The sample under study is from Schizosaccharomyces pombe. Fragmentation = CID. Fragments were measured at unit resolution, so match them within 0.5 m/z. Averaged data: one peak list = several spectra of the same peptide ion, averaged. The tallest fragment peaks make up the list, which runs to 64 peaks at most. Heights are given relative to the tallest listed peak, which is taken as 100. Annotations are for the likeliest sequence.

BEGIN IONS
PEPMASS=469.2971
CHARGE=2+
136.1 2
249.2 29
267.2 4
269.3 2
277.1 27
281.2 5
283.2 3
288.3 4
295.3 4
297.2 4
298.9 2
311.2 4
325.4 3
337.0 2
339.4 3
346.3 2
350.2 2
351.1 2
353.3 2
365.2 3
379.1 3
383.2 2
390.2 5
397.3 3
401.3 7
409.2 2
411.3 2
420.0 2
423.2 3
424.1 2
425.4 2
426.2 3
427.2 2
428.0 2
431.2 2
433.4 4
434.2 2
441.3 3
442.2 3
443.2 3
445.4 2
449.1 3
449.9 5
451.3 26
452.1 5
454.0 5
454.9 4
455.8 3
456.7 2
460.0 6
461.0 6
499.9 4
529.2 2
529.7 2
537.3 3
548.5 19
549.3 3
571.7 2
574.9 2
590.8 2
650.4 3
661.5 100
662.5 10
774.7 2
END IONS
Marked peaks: a2 = 249.2, b2 = 277.1, y2 = 288.3, b3 = 390.2, y3 = 401.3, b4 = 537.3, y4 = 548.5, b5 = 650.4, y5 = 661.5, y5+i = 662.5
Sequence: YILFIIR (75%) / YLIFLLR (25%)
The I/L forms fit the peaks equally well.